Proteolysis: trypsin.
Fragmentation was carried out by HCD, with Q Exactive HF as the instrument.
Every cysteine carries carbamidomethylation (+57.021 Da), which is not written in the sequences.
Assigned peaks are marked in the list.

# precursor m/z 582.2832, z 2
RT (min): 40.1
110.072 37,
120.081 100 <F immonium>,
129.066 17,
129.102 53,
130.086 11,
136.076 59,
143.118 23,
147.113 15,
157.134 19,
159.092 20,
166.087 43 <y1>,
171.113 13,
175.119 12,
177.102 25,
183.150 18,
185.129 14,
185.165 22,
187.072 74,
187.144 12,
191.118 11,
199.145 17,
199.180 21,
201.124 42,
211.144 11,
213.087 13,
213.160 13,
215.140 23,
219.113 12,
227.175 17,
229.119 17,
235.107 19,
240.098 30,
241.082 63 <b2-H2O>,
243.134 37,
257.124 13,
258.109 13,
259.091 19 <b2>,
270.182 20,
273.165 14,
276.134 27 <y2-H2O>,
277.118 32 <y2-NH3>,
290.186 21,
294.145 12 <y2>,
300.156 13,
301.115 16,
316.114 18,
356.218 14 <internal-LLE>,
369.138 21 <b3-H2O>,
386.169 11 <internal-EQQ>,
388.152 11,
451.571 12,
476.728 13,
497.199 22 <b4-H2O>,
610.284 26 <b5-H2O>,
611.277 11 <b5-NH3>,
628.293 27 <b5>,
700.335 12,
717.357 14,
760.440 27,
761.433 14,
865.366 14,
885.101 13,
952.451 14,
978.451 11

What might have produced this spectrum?
EEQQLLEQF
Conf.: 99%
Next best: none in contention

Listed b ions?
b2 and b5.

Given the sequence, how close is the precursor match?
Computed m/z 582.2826, giving +1.1 ppm error.